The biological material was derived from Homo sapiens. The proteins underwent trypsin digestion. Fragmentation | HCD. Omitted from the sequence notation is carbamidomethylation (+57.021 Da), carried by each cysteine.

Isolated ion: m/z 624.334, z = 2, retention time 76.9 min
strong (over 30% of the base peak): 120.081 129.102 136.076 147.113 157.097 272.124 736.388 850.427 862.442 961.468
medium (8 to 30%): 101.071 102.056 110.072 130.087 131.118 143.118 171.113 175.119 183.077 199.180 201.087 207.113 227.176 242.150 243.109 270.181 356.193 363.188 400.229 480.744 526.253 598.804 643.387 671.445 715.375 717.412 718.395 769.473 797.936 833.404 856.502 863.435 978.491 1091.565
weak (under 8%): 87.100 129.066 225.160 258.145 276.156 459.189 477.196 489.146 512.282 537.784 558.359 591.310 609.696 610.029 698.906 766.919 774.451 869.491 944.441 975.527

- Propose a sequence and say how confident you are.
  (+43.01)-LLQNLPYSEK - 98%

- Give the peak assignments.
  - a1+, 129.10
- y7+, 850.43
- b1+, 157.10
- y6+, 736.39
- y8-NH3+, 961.47
- Imm-Y, 136.08
- y1+, 147.11
- y8+, 978.49
- internal-LQ, 242.15
- Imm-Q, 101.07
- internal-LQN, 356.19
- y3+, 363.19
- y1-NH3+, 130.09
- b2+, 270.18
- y8-H2O++, 480.74
- y4+, 526.25
- y9+, 1091.57
- Imm-E, 102.06
- y7-NH3+, 833.40
- internal-QN, 243.11
- internal-PYSE, 477.20
- y2+, 276.16
- y2-H2O+, 258.15
- b4+, 512.28
- y9-NH3++, 537.78